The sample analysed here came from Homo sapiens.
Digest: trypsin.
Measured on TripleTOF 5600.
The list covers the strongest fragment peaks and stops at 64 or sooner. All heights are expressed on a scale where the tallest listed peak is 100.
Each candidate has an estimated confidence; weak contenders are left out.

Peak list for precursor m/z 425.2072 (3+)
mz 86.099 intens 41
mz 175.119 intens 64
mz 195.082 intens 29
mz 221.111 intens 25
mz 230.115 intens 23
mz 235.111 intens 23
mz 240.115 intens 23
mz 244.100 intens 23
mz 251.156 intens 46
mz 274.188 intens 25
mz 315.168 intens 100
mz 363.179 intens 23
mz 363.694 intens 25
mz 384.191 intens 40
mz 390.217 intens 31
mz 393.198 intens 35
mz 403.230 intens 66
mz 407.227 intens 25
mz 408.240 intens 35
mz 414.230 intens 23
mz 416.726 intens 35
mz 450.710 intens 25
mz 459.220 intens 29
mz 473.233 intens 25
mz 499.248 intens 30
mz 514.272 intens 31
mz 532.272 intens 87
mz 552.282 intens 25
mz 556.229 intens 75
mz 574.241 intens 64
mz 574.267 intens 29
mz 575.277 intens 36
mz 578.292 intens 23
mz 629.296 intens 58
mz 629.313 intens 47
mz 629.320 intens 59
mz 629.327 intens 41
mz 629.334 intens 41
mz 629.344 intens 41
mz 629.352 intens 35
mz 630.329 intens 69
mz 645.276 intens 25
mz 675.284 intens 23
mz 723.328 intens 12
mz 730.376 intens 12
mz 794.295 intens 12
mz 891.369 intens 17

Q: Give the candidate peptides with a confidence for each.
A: {"QTTQDAPEEVR": 0.99}

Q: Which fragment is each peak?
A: 175.119 y(1)+ | 230.115 b(2)+ | 274.188 y(2)+ | 315.168 y(5)++ | 403.230 y(3)+ | 459.220 b(4)+ | 532.272 y(4)+ | 556.229 b(5)-H2O+ | 574.241 b(5)+ | 629.327 y(5)+ | 645.276 b(6)+